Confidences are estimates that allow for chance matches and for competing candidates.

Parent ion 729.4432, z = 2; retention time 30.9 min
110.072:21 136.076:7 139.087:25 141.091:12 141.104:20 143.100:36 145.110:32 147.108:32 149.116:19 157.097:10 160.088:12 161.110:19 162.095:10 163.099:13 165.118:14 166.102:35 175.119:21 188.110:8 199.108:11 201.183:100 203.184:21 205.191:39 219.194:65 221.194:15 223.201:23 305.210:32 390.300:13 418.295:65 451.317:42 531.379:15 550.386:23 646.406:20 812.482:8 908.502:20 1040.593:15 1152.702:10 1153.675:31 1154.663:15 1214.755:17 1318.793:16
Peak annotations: 305.21 [cleaved tag]; 390.30 [a1]; 418.30 [b1]; 451.32 [y1]; 531.38 [b2]; 550.39 [y2]; 646.41 [b3]; 812.48 [y4]; 908.50 [b5]; 1040.59 [y6]
Putative peptide: [iTRAQ8plex]-ILDFDVK[iTRAQ8plex] 99%
Mods: an iTRAQ 8-plex tag on the N-terminus and an iTRAQ 8-plex tag on K7 | Precursor error: -2.2 ppm | Share of listed intensity explained: 26% | Cleavages seen: 5 of 6 | Protein match: E3 ubiquitin-protein ligase HUWE1 (A0A3Q1G563) | Protein positions: 3729-3735 | Taxon: Acanthochromis polyacanthus | Residues the ladder does not order: F4-D5

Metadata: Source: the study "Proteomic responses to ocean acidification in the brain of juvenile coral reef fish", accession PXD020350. Sample source (organism): Acanthochromis polyacanthus. Enzymatic digestion was performed using trypsin. Data were collected on Q Exactive HF.